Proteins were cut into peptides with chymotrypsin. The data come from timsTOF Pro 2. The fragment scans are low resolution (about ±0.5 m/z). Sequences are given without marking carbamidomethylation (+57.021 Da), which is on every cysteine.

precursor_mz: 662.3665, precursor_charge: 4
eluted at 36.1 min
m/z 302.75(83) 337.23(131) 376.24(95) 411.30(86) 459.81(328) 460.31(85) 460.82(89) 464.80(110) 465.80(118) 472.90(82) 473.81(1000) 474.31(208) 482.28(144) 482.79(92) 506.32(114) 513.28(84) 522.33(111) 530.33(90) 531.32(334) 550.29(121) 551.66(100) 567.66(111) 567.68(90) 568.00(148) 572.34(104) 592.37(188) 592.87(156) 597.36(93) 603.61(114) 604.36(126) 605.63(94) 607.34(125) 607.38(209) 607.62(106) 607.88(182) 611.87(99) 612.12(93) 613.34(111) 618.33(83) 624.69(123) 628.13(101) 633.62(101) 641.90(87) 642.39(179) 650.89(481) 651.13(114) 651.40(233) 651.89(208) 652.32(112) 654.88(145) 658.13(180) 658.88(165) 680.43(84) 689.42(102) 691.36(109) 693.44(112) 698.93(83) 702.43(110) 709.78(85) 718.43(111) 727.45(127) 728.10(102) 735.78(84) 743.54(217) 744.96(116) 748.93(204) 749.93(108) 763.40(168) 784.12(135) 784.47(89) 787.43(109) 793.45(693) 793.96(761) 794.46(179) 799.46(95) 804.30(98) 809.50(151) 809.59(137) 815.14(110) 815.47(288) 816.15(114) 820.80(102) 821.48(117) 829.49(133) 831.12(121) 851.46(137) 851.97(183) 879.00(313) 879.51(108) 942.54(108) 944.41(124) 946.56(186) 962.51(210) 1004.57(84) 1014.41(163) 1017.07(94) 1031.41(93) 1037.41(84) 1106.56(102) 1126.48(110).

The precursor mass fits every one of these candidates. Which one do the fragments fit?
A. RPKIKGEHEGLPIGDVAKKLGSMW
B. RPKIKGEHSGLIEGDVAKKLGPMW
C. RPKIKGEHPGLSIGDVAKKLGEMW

RPKIKGEHPGLSIGDVAKKLGEMW (C).

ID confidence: high
Marked peaks: b8++ = 473.81 | b15++ = 793.45 | b12++ = 650.89 | y9++ = 531.32 | b17++ = 879.00 | y8+ = 962.51 | b8+ = 946.56 | y6+ = 763.40 | b7+ = 809.50 | y4+ or b9++ = 522.33 | b18++ = 942.54 | b6+ = 680.43